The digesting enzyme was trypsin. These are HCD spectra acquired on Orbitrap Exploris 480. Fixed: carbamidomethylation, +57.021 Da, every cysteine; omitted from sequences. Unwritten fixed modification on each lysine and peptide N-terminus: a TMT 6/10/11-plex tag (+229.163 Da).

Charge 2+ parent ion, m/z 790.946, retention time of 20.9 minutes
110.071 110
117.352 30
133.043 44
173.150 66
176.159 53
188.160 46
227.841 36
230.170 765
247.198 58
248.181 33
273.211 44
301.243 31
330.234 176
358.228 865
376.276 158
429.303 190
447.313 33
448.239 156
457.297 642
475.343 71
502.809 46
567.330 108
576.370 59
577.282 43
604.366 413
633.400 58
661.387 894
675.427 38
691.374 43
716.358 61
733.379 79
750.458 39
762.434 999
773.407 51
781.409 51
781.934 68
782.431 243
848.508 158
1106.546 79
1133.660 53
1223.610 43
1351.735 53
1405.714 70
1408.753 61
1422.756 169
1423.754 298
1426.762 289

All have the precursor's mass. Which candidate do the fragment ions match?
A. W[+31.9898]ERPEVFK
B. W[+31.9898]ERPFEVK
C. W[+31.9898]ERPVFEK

B (W[+31.9898]ERPFEVK).

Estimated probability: 90%
Peak assignments: {"y1": 376.28, "y2": 475.34, "y5": 848.51, "y6++": 502.81, "y7": 1133.66, "y7++": 567.33, "b1": 448.24, "b2": 577.28, "b3": 733.38, "b6": 1106.55, "b3-NH3": 716.36, "parent-H2O++": 781.93, "parent-NH3++": 782.43, "tag ion": 230.17}